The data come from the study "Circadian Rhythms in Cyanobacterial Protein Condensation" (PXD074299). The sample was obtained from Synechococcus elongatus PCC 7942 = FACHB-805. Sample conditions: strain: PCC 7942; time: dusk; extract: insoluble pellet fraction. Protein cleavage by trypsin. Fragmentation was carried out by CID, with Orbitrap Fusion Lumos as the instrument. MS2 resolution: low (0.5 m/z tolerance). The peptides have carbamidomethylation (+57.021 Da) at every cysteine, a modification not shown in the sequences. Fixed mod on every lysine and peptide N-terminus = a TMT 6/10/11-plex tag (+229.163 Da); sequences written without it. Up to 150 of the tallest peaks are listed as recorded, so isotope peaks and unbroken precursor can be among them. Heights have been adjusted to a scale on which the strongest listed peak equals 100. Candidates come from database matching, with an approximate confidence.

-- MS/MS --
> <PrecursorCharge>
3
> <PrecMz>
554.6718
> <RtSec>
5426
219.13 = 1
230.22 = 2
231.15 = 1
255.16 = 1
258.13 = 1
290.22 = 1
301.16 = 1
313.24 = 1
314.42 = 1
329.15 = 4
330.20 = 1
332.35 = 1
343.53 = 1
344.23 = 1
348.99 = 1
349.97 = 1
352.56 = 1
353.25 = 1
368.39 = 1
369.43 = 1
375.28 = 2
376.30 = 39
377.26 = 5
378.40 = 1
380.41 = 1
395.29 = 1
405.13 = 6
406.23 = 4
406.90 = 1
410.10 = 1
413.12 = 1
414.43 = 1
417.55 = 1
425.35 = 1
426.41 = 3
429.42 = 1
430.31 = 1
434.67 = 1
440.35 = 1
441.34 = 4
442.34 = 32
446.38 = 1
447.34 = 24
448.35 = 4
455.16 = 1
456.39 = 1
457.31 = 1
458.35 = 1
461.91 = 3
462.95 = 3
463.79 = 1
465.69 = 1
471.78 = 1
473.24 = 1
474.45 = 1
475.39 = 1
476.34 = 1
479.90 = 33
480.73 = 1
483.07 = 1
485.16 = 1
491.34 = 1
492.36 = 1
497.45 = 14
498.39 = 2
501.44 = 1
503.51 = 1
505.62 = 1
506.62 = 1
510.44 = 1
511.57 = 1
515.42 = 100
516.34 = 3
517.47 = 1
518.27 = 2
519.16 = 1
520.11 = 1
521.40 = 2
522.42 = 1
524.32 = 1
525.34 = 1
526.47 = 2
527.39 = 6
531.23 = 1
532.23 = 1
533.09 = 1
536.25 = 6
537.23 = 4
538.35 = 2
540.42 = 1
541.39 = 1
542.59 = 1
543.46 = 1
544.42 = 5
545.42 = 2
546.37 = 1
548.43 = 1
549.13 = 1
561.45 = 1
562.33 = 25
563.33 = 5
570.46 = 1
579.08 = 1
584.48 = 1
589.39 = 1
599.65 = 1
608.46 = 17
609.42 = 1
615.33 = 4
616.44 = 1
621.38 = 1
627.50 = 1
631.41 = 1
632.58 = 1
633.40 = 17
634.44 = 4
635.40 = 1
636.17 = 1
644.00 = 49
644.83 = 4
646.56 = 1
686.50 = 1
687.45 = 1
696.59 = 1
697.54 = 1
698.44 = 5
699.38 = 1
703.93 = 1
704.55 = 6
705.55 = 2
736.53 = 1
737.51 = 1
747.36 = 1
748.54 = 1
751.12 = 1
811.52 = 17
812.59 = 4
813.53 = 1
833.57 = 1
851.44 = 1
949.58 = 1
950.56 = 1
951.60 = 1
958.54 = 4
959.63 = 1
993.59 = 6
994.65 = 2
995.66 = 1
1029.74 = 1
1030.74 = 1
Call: INLGALFAADAK
Est. probability: 99%
PTMs: only the fixed ones; Error: +1.1 ppm; Share of listed intensity explained: 67%; Bond coverage: 7 of 11; Precursor neutral mass: 1660.994 Da; Stretches of unproven order: I1-A5
Explained peaks: y1 = 376.30; y1 isotope = 377.26; y6^2+ = 426.41; y2 = 447.34; y2 isotope = 448.35; b7^2+ = 479.90; b8^2+ = 515.42; y3-H2O = 544.42; y3-H2O isotope = 545.42; y3 = 562.33; y3 isotope = 563.33; b10^2+ = 608.46; y4-H2O = 615.33; y4-H2O isotope = 616.44; y4 = 633.40; y4 isotope = 634.44; b11^2+ = 644.00; b5 = 698.44; b5 isotope = 699.38; y5 = 704.55; y5 isotope = 705.55; b6 = 811.52; b6 isotope = 812.59; b7 = 958.54; b7 isotope = 959.63